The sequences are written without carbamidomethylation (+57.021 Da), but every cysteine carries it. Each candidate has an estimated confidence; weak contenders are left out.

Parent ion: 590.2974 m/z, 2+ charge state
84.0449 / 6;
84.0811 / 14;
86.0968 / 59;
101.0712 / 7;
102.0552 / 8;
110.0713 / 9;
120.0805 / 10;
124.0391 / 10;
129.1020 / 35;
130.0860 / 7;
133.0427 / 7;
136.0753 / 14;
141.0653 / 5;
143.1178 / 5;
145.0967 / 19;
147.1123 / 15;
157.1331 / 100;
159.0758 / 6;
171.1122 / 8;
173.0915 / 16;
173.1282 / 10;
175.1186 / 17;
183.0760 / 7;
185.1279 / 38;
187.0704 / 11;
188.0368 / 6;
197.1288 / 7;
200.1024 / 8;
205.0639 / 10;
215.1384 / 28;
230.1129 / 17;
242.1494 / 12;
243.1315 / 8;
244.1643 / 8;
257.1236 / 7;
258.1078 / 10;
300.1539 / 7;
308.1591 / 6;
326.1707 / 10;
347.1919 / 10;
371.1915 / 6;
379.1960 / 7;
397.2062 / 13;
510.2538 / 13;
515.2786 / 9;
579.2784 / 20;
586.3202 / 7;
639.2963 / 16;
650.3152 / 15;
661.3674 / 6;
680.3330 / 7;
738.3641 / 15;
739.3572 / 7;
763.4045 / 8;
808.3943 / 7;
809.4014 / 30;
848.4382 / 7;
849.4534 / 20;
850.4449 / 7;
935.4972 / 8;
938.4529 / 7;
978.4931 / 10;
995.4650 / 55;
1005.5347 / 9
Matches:
* ALGEAVEYAEK: 99%
Modified residues: none
Monoisotopic mass: 1178.5819 Da
Backbone bonds with an ion: 8 of 10
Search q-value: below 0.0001
Protein match: Dynein beta chain, ciliary (A0A7M7H569)
Protein positions: 1048-1058
Species: Nasonia vitripennis
Observed mass: 1178.580 Da
Order not fixed by the main ion series: A1-L2, A9-E10
Assignments: 84.0449 imm(E-H2O), 84.0811 imm(K-NH3), 86.0968 imm(L/I), 102.0552 imm(E), 129.1020 y1-H2O, 130.0860 y1-NH3, 136.0753 imm(Y), 143.1178 internal-LG-CO, 147.1123 y1, 157.1331 a2, 159.0758 internal-GE-CO, 171.1122 internal-LG, 185.1279 b2, 187.0704 internal-GE, 242.1494 b3, 258.1078 internal-GEA, 300.1539 internal-LGE, 347.1919 y3, 371.1915 b4, 510.2538 y4, 639.2963 y5, 738.3641 y6, 809.4014 y7, 995.4650 y9
Likely also present: AQGLQYNLDR (2+), giving 175.1186 y1, 200.1024 b2, 257.1236 b3, 680.3330 y5, 808.3943 y6, 978.4931 y8

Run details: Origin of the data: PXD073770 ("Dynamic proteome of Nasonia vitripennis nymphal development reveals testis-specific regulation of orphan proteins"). The material is from Nasonia vitripennis. The peptides come from proteins digested with trypsin. Data acquired on Q Exactive HF.